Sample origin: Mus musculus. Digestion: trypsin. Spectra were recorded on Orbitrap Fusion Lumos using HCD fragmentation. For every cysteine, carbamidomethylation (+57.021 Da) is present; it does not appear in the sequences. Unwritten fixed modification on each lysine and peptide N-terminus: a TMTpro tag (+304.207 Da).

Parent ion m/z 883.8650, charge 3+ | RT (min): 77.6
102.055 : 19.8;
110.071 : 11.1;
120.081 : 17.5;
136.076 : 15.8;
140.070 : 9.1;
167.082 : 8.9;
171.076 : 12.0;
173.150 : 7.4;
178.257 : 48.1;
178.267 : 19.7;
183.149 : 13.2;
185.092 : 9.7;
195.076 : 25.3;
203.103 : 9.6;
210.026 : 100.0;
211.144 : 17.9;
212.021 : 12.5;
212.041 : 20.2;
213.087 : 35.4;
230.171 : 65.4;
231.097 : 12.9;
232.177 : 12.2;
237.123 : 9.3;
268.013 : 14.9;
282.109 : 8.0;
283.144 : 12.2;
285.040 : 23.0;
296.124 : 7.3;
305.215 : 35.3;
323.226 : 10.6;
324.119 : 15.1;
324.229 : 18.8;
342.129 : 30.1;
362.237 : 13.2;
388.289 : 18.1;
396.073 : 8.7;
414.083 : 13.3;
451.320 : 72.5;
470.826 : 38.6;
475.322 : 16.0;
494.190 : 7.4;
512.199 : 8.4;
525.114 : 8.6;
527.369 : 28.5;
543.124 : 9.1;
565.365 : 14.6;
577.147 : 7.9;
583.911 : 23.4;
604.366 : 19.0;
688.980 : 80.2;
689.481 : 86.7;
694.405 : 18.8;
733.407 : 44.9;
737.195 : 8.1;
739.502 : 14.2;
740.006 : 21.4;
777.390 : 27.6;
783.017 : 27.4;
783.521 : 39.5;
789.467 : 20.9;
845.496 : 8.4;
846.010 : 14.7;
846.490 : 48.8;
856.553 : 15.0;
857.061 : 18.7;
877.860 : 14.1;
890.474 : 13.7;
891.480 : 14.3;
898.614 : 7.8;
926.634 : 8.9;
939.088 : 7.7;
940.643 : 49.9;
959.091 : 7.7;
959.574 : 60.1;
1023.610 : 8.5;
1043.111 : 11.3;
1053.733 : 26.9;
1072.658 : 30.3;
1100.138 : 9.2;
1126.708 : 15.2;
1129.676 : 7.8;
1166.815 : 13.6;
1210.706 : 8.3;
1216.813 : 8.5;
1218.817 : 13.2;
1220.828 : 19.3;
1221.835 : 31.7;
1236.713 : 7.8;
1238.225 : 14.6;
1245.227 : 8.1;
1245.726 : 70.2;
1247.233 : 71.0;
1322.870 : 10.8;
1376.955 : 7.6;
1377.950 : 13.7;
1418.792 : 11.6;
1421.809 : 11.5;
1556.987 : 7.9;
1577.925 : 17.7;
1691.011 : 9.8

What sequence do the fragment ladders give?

Precursor at m/z 883.8650 and 3+, hence neutral mass 2648.573 Da.

y series, reading in from the C-terminus, initial value water plus a proton (19.018):
y1 451.320: +432.302 = K(+304.21)
y2 565.365: +114.045 = N
y3 694.405: +129.040 = E
y4 1126.708: +432.303 = K(+304.21)
y ion 1577.925: +451.217 = a gap, left open
y ion 1691.011: +113.086 = L/I
Beyond the last y ion, up to the whole peptide (MH+): 958.57 = a gap, left open

b series, N-terminal end first, starting from the mass of a proton (1.007):
b1 362.237: +361.230 = G with the terminal +304.21
b2 475.322: +113.085 = L/I
b3 604.366: +129.044 = E
b4 733.407: +129.041 = E
b5 846.490: +113.083 = L/I
b6 959.574: +113.084 = L/I
b7 1072.658: +113.084 = L/I
b8 1129.676: +57.018 = G

Given the precursor mass, the b ion at 1129.676 and the y ion at 1126.708 break bonds that are 394.20 apart: a gap, left open

Sequence with mass gaps: GLEELLLG(394.20 Da)KENK. L = Leu or Ile.

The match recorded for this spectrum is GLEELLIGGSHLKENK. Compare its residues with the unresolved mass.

394.20: GSHL, 394.196 by calculation
Whole peptide: calculated 2648.568 Da, measured 2648.573.

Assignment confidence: very strong, 99%
Peaks accounted for:
y1: 451.320
b6: 959.574
b5: 846.490
b4: 733.407
intact tag: 305.215
b7: 1072.658
y9^2: 789.467
E immonium: 102.055
b3: 604.366
y3: 694.405
y9: 1577.925
b2: 475.322
y4: 1126.708
y10^2: 846.010
y2: 565.365
p-H2O^3: 877.860
b1: 362.237
b14^2: 1043.111
H immonium: 110.071
y10: 1691.011
b15^2: 1100.138
y13^2: 1023.610
b8: 1129.676
y12^2: 959.091